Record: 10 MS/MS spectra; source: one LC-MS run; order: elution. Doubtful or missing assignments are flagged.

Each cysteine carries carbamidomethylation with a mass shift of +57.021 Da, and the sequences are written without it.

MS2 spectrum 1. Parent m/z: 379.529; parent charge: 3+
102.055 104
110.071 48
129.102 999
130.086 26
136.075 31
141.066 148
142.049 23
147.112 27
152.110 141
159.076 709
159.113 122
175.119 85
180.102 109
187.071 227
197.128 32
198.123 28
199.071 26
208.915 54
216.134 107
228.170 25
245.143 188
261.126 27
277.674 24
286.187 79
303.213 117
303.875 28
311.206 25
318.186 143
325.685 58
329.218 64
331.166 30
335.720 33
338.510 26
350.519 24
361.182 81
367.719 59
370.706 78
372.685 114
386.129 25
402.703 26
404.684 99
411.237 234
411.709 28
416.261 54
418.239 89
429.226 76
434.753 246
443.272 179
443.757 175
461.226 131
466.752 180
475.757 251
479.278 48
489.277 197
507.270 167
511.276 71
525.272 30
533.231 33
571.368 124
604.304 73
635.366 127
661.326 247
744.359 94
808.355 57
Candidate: SKIM[+15.9949]GDADRK (0.99)
Intensity explained: 42% | Backbone bonds with an ion: 9 of 9 | Protein: Nuclease EXOG, mitochondrial (EXOG, Q9Y2C4) | Organism: Homo sapiens | Order not shown by the fragments: none
Labelled peaks:
129.102,y1-H2O
661.326,y6
489.277,y4
245.143,y4++
152.110,y2++
461.226,y8++
303.213,y2
372.685,y7-CH4SO++
216.134,b2
404.684,y7++
744.359,y7-CH4SO
418.239,y3
286.187,y2-NH3
429.226,y8-CH4SO++
604.304,y5
329.218,b3
808.355,y7
525.272,y9++
331.166,y6++
198.123,b2-H2O
147.112,y1
130.086,y1-NH3
311.206,b3-H2O
350.519,y9+++

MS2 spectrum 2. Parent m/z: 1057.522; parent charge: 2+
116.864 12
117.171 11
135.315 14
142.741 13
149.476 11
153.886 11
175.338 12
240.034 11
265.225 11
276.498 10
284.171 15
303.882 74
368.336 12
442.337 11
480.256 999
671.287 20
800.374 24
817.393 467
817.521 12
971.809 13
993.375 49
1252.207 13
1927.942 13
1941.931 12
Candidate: not identified

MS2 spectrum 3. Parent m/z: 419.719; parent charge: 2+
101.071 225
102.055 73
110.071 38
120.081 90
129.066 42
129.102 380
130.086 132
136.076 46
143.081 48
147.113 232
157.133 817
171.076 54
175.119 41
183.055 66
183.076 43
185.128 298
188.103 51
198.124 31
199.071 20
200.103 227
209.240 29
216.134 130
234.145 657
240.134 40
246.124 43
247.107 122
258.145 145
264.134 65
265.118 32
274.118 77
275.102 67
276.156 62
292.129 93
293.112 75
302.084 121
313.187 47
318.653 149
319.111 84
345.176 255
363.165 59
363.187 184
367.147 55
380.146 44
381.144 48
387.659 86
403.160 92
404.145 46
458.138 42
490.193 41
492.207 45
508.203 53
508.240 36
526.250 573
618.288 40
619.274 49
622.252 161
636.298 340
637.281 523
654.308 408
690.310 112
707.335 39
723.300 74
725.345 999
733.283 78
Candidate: LAQYESK (0.95)
Intensity explained: 77% | Backbone bonds with an ion: 6 of 6 | Protein: Elongation factor 1-beta (EEF1B2, P24534) | Organism: Homo sapiens | Order not shown by the fragments: none
Labelled peaks:
725.345,y6
157.133,a2
234.145,y2
526.250,y4
637.281,y5-NH3
654.308,y5
129.102,y1-H2O
636.298,y5-H2O
185.128,b2
345.176,y3-H2O
147.113,y1
200.103,internal-AQ
101.071,immonium Q
363.187,y3
318.653,y5-H2O++
130.086,y1-NH3
216.134,y2-H2O
292.129,internal-QY
293.112,internal-YE
102.055,immonium E
275.102,internal-YE-H2O
264.134,internal-QY-CO
363.165,internal-AQY
508.203,internal-QYES
313.187,b3
136.076,immonium Y
492.207,internal-AQYE
380.146,internal-YES
707.335,y6-H2O
508.240,y4-H2O
265.118,internal-YE-CO

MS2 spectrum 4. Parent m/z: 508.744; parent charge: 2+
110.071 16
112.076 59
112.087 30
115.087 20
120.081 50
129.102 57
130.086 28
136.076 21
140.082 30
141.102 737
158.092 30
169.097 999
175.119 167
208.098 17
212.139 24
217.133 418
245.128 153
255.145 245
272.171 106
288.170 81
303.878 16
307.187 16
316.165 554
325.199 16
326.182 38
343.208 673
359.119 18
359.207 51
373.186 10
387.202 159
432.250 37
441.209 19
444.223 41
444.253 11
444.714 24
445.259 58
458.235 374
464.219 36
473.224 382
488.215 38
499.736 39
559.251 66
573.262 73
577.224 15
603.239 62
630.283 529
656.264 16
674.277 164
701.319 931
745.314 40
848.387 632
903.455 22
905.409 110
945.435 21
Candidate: none found

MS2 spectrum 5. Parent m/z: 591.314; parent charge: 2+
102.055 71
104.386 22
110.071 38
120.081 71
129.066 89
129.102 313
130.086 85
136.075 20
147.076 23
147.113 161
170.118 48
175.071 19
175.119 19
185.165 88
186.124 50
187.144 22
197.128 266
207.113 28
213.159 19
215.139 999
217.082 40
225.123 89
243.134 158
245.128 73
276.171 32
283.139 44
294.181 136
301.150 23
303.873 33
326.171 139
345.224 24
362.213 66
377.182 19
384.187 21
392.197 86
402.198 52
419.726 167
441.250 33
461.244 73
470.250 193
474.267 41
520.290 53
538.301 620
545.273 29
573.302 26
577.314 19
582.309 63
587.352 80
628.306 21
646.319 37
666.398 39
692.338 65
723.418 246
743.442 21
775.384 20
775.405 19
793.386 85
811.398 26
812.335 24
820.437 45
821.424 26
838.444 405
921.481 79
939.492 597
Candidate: IETIPNGYFK (0.65); else IETPINGYFK (0.05)
These differ by one swap of neighbours.
Labelled peaks (best match):
215.139,a2
939.492,y8
838.444,y7
129.102,y1-H2O
470.250,y8++
419.726,y7++
147.113,y1
243.134,b2
326.171,b3-H2O
294.181,y2
225.123,b2-H2O
130.086,y1-NH3
921.481,y8-H2O
461.244,y8-H2O++
120.081,immonium F
102.055,immonium E
582.309,precursor-H2O++
276.171,y2-H2O
821.424,y7-NH3
628.306,y5
136.075,immonium Y

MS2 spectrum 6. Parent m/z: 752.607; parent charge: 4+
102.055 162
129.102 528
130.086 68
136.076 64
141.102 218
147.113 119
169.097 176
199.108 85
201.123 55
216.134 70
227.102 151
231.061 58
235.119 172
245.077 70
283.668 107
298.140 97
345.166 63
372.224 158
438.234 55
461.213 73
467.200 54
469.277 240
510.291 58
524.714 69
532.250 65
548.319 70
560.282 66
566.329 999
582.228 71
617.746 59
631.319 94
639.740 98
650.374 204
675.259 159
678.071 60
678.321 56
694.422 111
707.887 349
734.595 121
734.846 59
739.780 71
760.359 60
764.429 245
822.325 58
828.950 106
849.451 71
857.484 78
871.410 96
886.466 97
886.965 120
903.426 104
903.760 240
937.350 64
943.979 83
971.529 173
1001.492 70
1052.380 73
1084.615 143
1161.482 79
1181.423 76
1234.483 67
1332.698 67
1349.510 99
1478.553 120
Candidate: unassigned

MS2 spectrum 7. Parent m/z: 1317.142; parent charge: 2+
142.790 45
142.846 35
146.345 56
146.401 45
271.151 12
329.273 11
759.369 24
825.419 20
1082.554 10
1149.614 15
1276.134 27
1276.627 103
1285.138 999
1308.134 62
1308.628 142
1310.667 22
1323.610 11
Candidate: NRPGSALEKEVESM[+15.9949]GAHLNAYSTR (0.60)
Labelled peaks:
1285.138,precursor-CH4SO++
1308.628,precursor-NH3++
1308.134,precursor-H2O++
1310.667,b12
825.419,b8
271.151,b2
1323.610,y12
1082.554,b10

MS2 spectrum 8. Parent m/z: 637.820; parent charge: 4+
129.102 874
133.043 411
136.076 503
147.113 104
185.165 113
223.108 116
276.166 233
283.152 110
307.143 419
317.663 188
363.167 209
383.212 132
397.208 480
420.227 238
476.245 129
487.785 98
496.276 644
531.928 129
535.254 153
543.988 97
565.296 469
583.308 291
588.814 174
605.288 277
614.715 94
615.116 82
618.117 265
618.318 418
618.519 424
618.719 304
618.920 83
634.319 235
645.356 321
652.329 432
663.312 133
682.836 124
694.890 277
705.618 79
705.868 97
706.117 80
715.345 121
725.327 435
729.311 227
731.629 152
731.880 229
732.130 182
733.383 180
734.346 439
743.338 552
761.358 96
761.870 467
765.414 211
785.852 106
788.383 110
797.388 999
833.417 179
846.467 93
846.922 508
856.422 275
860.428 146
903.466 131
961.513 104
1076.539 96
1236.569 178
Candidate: no confident match

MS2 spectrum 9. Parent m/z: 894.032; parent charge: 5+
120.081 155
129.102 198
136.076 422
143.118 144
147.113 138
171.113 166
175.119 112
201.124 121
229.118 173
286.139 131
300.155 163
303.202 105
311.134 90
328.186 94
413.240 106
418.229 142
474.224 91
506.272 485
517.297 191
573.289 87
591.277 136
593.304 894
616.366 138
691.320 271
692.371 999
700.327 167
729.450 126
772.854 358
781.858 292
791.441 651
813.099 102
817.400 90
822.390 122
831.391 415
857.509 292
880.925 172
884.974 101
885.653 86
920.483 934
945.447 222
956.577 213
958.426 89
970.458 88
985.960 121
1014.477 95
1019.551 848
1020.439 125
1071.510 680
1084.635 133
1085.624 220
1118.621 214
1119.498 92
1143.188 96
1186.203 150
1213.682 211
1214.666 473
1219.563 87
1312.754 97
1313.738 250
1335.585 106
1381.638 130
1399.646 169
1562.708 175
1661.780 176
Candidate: unknown

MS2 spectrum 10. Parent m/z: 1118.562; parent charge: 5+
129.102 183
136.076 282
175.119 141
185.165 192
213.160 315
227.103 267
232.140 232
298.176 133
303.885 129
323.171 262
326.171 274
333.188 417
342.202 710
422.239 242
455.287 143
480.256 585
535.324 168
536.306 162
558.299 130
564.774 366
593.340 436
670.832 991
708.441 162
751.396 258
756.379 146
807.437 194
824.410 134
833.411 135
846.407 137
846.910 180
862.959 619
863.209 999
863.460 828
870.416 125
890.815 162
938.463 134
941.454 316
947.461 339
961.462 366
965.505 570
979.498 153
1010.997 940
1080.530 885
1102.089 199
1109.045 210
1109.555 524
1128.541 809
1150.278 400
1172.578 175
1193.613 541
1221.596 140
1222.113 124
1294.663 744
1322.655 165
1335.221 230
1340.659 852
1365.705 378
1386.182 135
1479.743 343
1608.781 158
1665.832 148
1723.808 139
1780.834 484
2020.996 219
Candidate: no reliable match

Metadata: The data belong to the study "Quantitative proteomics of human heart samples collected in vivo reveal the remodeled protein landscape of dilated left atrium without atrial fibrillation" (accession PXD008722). The specimen is from Homo sapiens. The sample: material: right atrium biopsy; clinical group: mitral valve regurgitation; fraction: 11. The digestion used trypsin. Acquired on Q Exactive with HCD.